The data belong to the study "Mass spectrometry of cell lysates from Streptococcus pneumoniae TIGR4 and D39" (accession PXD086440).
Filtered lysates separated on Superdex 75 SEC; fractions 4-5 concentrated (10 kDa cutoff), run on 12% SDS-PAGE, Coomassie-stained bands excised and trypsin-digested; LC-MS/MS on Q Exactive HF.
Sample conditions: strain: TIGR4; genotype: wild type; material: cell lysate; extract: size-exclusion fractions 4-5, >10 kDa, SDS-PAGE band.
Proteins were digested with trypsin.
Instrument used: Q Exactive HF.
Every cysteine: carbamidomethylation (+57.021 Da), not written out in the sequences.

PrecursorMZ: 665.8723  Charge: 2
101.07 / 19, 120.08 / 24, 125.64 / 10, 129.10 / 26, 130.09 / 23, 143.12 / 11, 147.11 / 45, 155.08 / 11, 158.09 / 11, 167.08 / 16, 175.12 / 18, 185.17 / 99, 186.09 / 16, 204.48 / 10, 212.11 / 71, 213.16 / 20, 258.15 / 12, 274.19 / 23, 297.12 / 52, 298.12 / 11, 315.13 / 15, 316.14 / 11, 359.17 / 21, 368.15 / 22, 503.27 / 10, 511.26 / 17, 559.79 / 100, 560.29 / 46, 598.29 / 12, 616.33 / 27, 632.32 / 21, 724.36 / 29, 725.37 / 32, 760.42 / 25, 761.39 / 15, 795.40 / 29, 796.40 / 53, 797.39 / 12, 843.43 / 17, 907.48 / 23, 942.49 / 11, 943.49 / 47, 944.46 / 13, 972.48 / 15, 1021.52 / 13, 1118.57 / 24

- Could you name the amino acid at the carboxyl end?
  That is lysine (K).

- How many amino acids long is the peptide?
  Number of residues: 11.

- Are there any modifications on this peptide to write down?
  None to report.

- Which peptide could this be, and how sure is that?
  VLPNFKENLEK (confidence 99%)

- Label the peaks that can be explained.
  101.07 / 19 [?], 120.08 / 24 [imm(F)], 125.64 / 10 [?], 129.10 / 26 [y1-H2O], 130.09 / 23 [y1-NH3], 143.12 / 11 [?], 147.11 / 45 [y1], 155.08 / 11 [?], 158.09 / 11 [?], 167.08 / 16 [?], 175.12 / 18 [?], 185.17 / 99 [a2], 186.09 / 16 [?], 204.48 / 10 [?], 212.11 / 71 [?], 213.16 / 20 [b2], 258.15 / 12 [y2-H2O], 274.19 / 23 [?], 297.12 / 52 [?], 298.12 / 11 [?], 315.13 / 15 [?], 316.14 / 11 [?], 359.17 / 21 [?], 368.15 / 22 [?], 503.27 / 10 [y4], 511.26 / 17 [y8++], 559.79 / 100 [y9++], 560.29 / 46 [?], 598.29 / 12 [?], 616.33 / 27 [y10++], 632.32 / 21 [y5], 724.36 / 29 [?], 725.37 / 32 [?], 760.42 / 25 [y6], 761.39 / 15 [?], 795.40 / 29 [?], 796.40 / 53 [?], 797.39 / 12 [?], 843.43 / 17 [?], 907.48 / 23 [y7], 942.49 / 11 [b8], 943.49 / 47 [?], 944.46 / 13 [?], 972.48 / 15 [?], 1021.52 / 13 [y8], 1118.57 / 24 [y9]

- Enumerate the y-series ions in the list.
  y1, y4, y5, y6, y7, y8, y9 and y10.

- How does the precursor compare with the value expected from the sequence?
  Since the calculated m/z is 665.8719, the error works out to +0.6 ppm.